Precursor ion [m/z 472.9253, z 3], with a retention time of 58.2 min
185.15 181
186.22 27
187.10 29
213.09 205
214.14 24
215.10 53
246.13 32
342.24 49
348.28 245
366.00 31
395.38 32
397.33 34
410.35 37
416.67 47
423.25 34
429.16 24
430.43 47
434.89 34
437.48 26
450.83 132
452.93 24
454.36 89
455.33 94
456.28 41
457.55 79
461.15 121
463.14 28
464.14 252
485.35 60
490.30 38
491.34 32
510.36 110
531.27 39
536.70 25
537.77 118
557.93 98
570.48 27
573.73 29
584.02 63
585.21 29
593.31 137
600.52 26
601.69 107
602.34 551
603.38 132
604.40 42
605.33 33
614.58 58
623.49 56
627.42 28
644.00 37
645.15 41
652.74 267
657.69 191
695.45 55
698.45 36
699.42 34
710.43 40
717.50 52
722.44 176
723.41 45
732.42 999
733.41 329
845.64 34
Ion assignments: no assignments
Likeliest peptide: not identified

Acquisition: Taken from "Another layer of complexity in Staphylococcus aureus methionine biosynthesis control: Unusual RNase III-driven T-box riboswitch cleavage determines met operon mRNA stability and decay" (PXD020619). The material is from Staphylococcus aureus subsp. aureus str. Newman. Proteins were subjected to digestion with trypsin. Tandem mass spectra were obtained by CID. The fragment scans are low resolution (about ±0.5 m/z).